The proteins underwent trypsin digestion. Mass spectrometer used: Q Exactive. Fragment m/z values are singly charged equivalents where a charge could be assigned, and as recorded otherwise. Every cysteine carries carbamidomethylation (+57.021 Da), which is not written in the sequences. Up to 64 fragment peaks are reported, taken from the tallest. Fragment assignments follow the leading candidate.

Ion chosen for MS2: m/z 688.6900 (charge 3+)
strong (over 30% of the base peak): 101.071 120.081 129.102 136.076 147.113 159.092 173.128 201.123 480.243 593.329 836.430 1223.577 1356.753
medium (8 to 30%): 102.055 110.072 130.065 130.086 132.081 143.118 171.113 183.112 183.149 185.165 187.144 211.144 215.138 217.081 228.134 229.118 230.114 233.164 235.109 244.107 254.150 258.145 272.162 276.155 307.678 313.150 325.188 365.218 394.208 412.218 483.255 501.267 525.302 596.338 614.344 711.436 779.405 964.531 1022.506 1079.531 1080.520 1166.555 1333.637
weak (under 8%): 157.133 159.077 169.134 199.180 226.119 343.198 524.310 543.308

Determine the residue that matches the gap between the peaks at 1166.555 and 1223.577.
The residue matching the gap of 57.022 is glycine (G), residue mass 57.021.

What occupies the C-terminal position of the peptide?
Lysine [K].

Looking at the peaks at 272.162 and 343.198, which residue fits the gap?
The two peaks differ by 71.036; this matches alanine (A), residue mass 71.037.

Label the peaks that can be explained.
Q immonium	101.071
E immonium	102.055
F immonium	120.081
y1-18	129.102
y1-17	130.086
internal-VA-28	143.118
y1	147.113
internal-SA	159.077
W immonium	159.092
internal-VA	171.113
a2	173.128
b2-18	183.112
b2	201.123
internal-VQ	228.134
internal-SAA	230.114
internal-GW	244.107
b3-18	254.150
y2-18	258.145
b3	272.162
y2	276.155
b4-18	325.188
b4	343.198
y4	480.243
b6-18	525.302
b6	543.308
y5	593.329
b7-18	596.338
b7	614.344
y6	779.405
y7	836.430
y8	1022.506
y9	1079.531
y10	1166.555
y11	1223.577
y12-18	1333.637

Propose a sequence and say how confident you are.
ISAATVAVQGSGWGWLGFEK
Posterior probability: 99%

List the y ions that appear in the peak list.
y1, y2, y4, y5, y6, y7, y8, y9, y10 and y11.

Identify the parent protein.
Superoxide dismutase (sod2, Q6P980), residues 137 to 156.